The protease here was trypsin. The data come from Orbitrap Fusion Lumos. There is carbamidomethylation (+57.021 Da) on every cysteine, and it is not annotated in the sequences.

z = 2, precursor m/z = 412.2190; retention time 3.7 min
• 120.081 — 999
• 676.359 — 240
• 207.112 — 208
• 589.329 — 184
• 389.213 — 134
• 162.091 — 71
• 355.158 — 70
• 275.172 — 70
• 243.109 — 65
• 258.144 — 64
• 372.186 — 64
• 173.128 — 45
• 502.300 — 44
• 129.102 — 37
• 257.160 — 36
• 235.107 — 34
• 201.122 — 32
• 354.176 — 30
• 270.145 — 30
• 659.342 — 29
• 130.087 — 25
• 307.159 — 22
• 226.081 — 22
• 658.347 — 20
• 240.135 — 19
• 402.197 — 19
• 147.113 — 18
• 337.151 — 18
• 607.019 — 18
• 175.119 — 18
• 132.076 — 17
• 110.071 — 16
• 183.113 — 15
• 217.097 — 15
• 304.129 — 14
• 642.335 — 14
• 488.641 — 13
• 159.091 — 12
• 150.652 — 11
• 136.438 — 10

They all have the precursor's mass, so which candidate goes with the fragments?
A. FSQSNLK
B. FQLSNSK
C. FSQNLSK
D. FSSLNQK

The answer is D.

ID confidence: 0.99
Fragment ions: y1 = 147.113; y2 = 275.172; y3 = 389.213; y4 = 502.300; y5 = 589.329; y6 = 676.359; b2 = 235.107; y1-H2O = 129.102; y1-NH3 = 130.087; y2-H2O = 257.160; y2-NH3 = 258.144; y3-NH3 = 372.186; y6-H2O = 658.347; y6-NH3 = 659.342; b2-H2O = 217.097; b3-H2O = 304.129; a2 = 207.112; internal SL-CO = 173.128; internal SL-H2O = 183.113; internal SL = 201.122; internal NQ = 243.109; internal SSLN = 402.197; imm F = 120.081